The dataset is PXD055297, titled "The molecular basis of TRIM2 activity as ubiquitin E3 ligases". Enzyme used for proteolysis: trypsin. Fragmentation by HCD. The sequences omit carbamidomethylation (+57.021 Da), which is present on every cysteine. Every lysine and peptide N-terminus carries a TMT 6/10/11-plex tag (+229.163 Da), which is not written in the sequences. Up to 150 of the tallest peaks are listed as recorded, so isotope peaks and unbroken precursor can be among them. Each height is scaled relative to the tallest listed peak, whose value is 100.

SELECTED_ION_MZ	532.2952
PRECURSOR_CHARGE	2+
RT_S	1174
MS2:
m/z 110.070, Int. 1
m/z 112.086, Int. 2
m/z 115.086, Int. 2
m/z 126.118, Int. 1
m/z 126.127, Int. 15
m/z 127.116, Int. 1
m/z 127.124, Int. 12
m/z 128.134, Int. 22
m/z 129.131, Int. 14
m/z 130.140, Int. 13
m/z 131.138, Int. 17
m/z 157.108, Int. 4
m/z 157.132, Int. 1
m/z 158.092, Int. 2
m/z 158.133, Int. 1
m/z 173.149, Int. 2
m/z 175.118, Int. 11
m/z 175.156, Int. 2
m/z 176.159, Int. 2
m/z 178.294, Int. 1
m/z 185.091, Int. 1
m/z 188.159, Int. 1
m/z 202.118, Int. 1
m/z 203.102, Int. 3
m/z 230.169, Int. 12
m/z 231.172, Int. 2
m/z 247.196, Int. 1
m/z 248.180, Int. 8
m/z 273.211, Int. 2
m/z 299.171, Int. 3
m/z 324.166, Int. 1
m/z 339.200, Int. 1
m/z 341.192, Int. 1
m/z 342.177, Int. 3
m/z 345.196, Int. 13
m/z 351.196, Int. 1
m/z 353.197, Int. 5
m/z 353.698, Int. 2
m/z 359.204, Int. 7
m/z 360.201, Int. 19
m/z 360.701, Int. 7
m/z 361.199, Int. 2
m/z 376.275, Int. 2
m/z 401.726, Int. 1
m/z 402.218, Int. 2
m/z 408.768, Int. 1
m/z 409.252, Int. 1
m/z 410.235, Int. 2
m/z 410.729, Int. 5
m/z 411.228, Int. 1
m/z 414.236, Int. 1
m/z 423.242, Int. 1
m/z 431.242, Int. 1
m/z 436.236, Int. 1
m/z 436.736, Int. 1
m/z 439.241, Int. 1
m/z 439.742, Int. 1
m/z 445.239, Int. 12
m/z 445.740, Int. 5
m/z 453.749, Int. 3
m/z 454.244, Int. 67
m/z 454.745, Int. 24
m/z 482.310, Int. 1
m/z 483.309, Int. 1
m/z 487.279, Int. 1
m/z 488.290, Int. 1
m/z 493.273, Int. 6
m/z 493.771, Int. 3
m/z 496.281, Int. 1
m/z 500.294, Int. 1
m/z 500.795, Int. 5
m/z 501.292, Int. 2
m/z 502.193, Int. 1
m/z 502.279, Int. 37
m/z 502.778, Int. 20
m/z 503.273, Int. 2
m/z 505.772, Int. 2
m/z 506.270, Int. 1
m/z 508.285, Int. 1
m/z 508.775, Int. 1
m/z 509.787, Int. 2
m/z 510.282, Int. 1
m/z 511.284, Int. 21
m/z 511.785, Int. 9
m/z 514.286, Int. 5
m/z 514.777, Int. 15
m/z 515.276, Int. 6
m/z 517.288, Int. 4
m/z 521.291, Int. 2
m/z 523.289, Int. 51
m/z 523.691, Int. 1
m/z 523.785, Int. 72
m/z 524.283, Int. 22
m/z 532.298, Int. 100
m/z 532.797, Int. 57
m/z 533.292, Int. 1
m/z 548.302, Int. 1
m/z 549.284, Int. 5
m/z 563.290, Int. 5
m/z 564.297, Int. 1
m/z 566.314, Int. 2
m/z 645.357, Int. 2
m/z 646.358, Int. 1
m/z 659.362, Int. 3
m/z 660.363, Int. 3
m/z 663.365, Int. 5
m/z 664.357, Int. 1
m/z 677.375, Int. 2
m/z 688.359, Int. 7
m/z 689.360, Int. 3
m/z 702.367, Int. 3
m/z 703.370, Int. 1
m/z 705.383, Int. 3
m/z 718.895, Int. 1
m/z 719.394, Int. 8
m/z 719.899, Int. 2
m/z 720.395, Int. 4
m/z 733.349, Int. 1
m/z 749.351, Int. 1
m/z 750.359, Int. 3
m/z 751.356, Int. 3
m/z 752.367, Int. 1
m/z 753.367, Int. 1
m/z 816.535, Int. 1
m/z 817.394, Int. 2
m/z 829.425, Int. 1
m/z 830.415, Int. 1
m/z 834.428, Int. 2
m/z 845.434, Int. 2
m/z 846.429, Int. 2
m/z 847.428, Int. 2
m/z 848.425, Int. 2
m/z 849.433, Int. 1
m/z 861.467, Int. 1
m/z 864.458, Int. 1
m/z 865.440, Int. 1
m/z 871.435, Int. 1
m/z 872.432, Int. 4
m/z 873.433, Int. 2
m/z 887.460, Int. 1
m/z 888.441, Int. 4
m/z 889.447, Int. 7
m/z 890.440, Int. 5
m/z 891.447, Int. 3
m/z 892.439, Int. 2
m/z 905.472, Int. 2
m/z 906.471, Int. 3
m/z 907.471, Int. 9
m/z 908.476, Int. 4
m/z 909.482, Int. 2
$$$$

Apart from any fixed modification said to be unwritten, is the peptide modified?
No, none.

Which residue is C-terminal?
Arginine, written R.

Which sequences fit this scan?
DGFRPSR
How sure: 85%

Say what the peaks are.
ion	m/z
imm. R-NH3	112.086
tag reporter	126.118
tag reporter	126.127
tag reporter	127.124
tag reporter	128.134
tag reporter	129.131
tag reporter	130.140
tag reporter	131.138
y1-H2O	157.108
y1-NH3	158.092
y1	175.118
int PS	185.091
cleaved tag	230.169
cleaved tag M+1	231.172
y3-H2O	341.192
y3-NH3	342.177
b1	345.196
y6-H2O++	351.196
b4++	353.197
b4++ M+1	353.698
y3	359.204
y6++	360.201
y6++ M+1	360.701
int GFR	361.199
b5++	401.726
b2	402.218
b6-H2O++	436.236
b6-H2O++ M+1	436.736
b6++	445.239
b6++ M+1	445.740
a3	521.291
parent-H2O++	523.289
parent-NH3++	523.785
parent-NH3++ M+1	524.283
parent++	532.298
parent++ M+1	532.797
b3	549.284
b4-NH3	688.359
b4-NH3 M+1	689.360
y6-NH3	702.367
y6-NH3 M+1	703.370
b4	705.383
y6	719.394
y6 M+1	720.395

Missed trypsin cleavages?
Count: 0.

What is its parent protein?
Transferrin receptor protein 1 (Tfrc, Q62351, Mus musculus), residues 443 to 449.

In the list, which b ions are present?
b1, b2, b3, b4, b5 and b6.

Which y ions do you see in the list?
y1, y3 and y6.